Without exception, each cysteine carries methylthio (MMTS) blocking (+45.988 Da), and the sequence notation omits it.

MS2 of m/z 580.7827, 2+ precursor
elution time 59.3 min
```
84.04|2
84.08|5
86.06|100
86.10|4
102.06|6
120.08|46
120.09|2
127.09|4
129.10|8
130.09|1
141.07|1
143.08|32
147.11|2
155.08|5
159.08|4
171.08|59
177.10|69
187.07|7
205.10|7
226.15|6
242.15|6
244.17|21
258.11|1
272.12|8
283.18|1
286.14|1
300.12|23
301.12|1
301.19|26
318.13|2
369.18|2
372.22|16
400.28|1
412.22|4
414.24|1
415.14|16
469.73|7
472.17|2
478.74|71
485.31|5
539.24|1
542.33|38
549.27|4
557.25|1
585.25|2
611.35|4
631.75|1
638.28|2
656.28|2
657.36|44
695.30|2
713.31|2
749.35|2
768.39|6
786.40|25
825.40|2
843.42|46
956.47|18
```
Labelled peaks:
147.11  y_1
244.17  y_2
301.19  y_3
786.40  y_8
843.42  y_9
956.47  y_10
478.74  y_10²⁺
205.10  b_2
129.10  y_1-H2O
130.09  y_1-NH3
226.15  y_2-H2O
283.18  y_3-H2O
768.39  y_8-H2O
825.40  y_9-H2O
469.73  y_10-H2O²⁺
177.10  a_2
127.09  GP-CO internal
143.08  P[Oxidation]G-CO internal
155.08  GP internal
171.08  P[Oxidation]G internal
258.11  P[Oxidation]GS internal
286.14  DGL internal
84.08  immonium K-NH3
86.10  immonium L/I
120.08  immonium F
Ranked matches: {"GFP[Oxidation]GSDGLP[Oxidation]GPK": 0.75}

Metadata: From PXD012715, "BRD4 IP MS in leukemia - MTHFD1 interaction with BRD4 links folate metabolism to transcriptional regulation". The sample material stems from Homo sapiens. Protein digestion was performed with trypsin. Fragmentation was carried out by HCD, with Q Exactive as the instrument.